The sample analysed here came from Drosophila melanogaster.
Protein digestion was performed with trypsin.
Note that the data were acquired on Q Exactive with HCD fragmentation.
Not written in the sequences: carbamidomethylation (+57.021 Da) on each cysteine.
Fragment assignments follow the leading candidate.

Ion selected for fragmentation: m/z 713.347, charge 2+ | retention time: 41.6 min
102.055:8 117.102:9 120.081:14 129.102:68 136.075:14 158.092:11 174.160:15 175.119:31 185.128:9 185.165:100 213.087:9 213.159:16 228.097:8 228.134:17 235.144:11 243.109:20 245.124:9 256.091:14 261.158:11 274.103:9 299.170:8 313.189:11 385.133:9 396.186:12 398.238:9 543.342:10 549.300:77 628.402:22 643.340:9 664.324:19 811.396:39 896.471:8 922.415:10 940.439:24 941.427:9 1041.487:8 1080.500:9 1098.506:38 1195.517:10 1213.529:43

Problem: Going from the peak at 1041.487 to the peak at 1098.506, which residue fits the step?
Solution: Observed 57.019, residue mass 57.021, matched to glycine (G).

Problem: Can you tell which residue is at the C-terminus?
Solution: Arginine (R).

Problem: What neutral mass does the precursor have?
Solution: Subtract 1.00728 from the m/z and multiply the result by 2: 1424.679 Da.

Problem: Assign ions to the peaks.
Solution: a2 (185.165) | y5 (549.300) | y11 (1213.529) | y7 (811.396) | y10 (1098.506) | y1 (175.119) | y8 (940.439) | y6 (664.324) | b2 (213.159) | imm. F (120.081) | internal-DGT-H2O (256.091) | y1-NH3 (158.092) | y11-H2O (1195.517) | internal-DGT (274.103) | y10-H2O (1080.500) | y2-NH3 (245.124) | imm. E (102.055) | y9 (1041.487)

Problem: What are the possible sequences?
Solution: LVDGTEFDSSLSR, high, 99%